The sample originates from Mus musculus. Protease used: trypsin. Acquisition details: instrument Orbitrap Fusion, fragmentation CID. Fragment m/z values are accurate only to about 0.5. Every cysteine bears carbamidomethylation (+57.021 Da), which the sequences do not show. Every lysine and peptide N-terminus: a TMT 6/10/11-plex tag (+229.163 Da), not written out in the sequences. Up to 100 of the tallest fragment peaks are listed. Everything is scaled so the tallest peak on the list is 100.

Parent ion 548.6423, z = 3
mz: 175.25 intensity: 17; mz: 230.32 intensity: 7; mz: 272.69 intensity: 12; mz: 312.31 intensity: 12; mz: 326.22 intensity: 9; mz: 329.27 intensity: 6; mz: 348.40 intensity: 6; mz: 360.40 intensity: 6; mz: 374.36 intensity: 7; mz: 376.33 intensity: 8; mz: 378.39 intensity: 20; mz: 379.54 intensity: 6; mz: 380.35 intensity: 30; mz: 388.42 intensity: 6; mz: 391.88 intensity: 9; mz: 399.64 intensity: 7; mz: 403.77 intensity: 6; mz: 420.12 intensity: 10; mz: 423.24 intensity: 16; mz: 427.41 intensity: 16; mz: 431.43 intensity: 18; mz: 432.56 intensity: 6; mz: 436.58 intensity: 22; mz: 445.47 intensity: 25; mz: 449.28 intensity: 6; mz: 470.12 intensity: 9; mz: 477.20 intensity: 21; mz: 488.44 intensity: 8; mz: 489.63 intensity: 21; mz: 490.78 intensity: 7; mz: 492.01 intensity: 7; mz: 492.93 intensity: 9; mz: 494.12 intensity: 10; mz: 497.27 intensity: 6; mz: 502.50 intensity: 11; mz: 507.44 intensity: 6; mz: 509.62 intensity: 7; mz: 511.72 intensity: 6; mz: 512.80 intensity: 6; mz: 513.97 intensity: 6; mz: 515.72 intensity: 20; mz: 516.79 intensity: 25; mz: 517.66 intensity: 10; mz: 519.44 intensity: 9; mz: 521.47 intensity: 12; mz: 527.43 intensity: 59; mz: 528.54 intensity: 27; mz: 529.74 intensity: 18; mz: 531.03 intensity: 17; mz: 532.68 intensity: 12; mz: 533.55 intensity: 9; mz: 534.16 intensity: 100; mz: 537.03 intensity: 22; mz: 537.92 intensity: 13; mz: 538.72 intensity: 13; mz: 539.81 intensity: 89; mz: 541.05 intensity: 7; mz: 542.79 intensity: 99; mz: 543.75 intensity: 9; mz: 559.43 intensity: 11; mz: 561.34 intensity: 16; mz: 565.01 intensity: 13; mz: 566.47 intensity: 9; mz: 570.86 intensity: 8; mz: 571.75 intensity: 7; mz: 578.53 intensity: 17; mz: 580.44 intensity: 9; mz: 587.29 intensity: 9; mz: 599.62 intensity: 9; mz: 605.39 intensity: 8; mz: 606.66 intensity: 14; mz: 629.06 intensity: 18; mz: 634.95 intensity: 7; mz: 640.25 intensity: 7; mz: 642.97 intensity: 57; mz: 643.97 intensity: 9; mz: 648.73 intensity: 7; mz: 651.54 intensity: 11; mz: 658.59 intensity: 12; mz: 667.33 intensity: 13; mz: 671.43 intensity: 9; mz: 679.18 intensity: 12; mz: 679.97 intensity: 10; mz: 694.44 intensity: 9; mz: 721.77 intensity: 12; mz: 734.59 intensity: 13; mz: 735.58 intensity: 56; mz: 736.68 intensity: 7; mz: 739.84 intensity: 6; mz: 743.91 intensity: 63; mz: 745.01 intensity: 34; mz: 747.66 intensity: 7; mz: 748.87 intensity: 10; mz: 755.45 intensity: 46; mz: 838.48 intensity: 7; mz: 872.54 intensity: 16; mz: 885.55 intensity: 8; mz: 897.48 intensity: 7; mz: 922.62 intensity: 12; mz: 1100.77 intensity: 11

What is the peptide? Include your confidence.
SARPFTPGLQGQR [0.99]

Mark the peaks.
* 175.25 = y1
* 272.69 = b3 2+
* 378.39 = y7 2+
* 388.42 = b2
* 445.47 = b6 2+
* 488.44 = y4
* 502.50 = y9 2+
* 542.79 = precursor-H2O 3+
* 629.06 = y11 2+
* 642.97 = b10 2+
* 671.43 = b11 2+
* 735.58 = b12 2+
* 755.45 = y7
* 838.48 = y8-H2O
* 1100.77 = y10

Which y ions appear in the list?
y1, y4, y7, y9, y10 and y11.

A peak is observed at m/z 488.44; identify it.
m/z 488.44 = y4; the last 4 residues (QGQR), charge 1+.